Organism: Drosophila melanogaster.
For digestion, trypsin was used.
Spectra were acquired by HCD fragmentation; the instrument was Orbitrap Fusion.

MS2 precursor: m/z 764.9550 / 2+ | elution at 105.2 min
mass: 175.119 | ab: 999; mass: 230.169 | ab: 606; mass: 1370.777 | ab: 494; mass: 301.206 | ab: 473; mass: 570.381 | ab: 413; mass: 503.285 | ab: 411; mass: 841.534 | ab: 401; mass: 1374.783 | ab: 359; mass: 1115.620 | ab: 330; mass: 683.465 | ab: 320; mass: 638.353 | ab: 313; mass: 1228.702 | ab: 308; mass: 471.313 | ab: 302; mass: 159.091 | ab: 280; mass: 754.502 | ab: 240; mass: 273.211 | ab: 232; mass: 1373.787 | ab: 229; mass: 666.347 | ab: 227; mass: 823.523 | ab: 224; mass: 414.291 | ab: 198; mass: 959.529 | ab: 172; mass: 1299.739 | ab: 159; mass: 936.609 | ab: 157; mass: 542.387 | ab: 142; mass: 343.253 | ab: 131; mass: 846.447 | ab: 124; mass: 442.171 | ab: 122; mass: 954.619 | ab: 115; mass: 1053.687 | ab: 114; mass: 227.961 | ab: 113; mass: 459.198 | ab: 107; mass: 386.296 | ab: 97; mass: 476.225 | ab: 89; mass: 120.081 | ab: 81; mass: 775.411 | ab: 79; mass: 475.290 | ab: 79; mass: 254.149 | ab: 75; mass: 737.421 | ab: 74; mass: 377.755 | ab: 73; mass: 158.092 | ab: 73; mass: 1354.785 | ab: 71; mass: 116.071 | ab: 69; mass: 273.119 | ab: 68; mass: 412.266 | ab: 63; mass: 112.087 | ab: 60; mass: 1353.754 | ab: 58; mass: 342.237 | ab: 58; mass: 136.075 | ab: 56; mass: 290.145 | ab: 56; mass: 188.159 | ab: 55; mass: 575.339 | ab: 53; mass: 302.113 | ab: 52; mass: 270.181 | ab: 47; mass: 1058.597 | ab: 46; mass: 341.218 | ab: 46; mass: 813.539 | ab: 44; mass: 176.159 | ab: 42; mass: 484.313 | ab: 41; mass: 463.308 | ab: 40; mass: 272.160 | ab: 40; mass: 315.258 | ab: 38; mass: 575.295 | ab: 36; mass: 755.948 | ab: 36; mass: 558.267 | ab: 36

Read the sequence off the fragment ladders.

For precursor m/z 764.9550 and charge 2+: neutral mass 1527.895 Da.

Reading from the C-terminal end, the y series starts at water plus a proton (19.018):
y1 175.119: +156.101 = R
y2 290.145: +115.026 = D
y3 476.225: +186.080 = W
y4 575.295: +99.070 = V
y6 775.411: +200.116 = possibly L/I + S, or T + V
y7 846.447: +71.036 = A
y8 959.529: +113.082 = L/I
y9 1058.597: +99.068 = V
y10 1115.620: +57.023 = G
y11 1228.702: +113.082 = L/I
The whole peptide (MH+) lies 300.20 above the last y ion, matching A with the terminal +229.16

b ions: N-terminus first, starting mass one proton (1.007):
b1 301.206: +300.199 = A with the terminal +229.16
b2 414.291: +113.085 = L/I
b3 471.313: +57.022 = G
b4 570.381: +99.068 = V
b5 683.465: +113.084 = L/I
b6 754.502: +71.037 = A
b7 841.534: +87.032 = S
b8 954.619: +113.085 = L/I
b9 1053.687: +99.068 = V
b11 1354.785: +301.098 = possibly D + W
Beyond the last b ion, up to the whole peptide (MH+, less water): 156.11 = R

Result: [TMT6plex]-ALGVLASLVWDR, 1527.898 Da (calculated). The ladders do not distinguish L from I.

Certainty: 0.99
Matched peaks: imm R-17 (112.087), y1-17 (158.092), imm W (159.091), y1 (175.119), cleaved tag (230.169), internal-LAS-18 (254.149), internal-LGV (270.181), internal-LAS (272.160), y2-17 (273.119), a1 (273.211), y2 (290.145), b1 (301.206), internal-WD (302.113), internal-GVLA (341.218), a2 (386.296), b2 (414.291), y3-17 (459.198), b3 (471.313), y3 (476.225), a4 (542.387), y4-17 (558.267), b4 (570.381), y4 (575.295), b5 (683.465), b6 (754.502), p-18(2+) (755.948), y6 (775.411), a7 (813.539), b7-18 (823.523), b7 (841.534), y7 (846.447), b8-18 (936.609), b8 (954.619), y8 (959.529), b9 (1053.687), y9 (1058.597), y10 (1115.620), y11 (1228.702), b11 (1354.785)